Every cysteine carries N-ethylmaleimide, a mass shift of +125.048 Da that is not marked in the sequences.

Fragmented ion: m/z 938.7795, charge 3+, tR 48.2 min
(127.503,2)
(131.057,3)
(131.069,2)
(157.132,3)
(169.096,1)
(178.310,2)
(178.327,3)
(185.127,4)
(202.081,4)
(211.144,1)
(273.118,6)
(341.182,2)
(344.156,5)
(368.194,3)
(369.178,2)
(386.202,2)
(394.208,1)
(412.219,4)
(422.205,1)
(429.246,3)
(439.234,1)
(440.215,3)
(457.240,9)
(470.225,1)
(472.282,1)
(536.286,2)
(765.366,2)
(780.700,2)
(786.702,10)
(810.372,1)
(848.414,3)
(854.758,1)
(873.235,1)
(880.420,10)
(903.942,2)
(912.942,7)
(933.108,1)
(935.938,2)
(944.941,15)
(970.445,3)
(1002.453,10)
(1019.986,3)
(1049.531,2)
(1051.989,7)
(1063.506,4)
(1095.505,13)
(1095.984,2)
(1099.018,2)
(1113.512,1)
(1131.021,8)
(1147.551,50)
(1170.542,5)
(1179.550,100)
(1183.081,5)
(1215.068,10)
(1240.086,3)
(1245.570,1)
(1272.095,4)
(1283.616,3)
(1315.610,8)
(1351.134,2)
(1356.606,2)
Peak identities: 157.132 a2, 169.096 int. AP, 185.127 b2, 202.081 int. SN, 273.118 int. ASN, 344.156 int. ASNA, 368.194 b4-H2O, 369.178 b4-NH3, 386.202 b4, 429.246 a5, 439.234 b5-H2O, 440.215 b5-NH3, 457.240 b5, 470.225 int. PASVD, 536.286 y4, 880.420 y14++, 912.942 y15-CH4SO++, 933.108 precursor-NH3+++, 935.938 y15-H2O++, 944.941 y15++, 1002.453 y16++, 1019.986 y17-CH4SO++, 1049.531 y9-CH4SO, 1051.989 y17++, 1063.506 y18-CH4SO++, 1095.505 y18++, 1099.018 y19-CH4SO++, 1131.021 y19++, 1147.551 y20-CH4SO++, 1170.542 y20-H2O++, 1179.550 y20++, 1215.068 y21++, 1240.086 y22-CH4SO++, 1272.095 y22++, 1315.610 y23++, 1351.134 y24++
Candidates, best first:
- LASNAPASVDEPTYREPSTYETM(+15.99)IR - high, 99%
Precursor mass error: -0.4 ppm
Share of listed intensity explained: 84%
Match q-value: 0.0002

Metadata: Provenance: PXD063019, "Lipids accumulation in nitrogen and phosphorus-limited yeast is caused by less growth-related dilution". Organisms in this study: Yarrowia lipolytica and Rhodotorula toruloides. Recorded for this sample: strain: IFO0880; material: cells; method: label-free data-dependent acquisition, Orbitrap Fusion Lumos. Proteolysis: trypsin. Fragmented by HCD.